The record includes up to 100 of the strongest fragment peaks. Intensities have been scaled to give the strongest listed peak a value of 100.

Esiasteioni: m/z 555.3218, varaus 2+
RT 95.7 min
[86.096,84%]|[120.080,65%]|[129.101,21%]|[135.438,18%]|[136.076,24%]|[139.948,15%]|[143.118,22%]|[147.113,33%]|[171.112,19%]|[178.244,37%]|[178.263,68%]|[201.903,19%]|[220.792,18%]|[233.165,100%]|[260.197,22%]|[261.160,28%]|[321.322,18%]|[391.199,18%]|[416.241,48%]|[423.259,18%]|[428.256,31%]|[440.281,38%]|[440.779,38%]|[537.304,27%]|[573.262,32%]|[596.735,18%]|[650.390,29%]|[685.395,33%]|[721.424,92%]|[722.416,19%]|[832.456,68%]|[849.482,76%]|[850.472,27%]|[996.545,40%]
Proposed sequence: LFQALNYLK - 99%
PTMs: none
Elemental formula: C54H84N12O13
Precursor mass error: +0.9 ppm
Matched intensity: 59%
Neutral mass: 1108.629 Da
Order not shown by the fragments: none
Interpreted peaks:
- imm(L/I), 86.096
- imm(F), 120.080
- y1-H2O, 129.101
- imm(Y), 136.076
- y1, 147.113
- a2, 233.165
- y2, 260.197
- b2, 261.160
- int(LNY), 391.199
- y3, 423.259
- y4, 537.304
- y5, 650.390
- y6, 721.424
- y7-NH3, 832.456
- y7, 849.482
- y8, 996.545

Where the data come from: Conditions of this sample: organism: Saccharomyces cerevisiae. Digested with trypsin. Fragmented using HCD.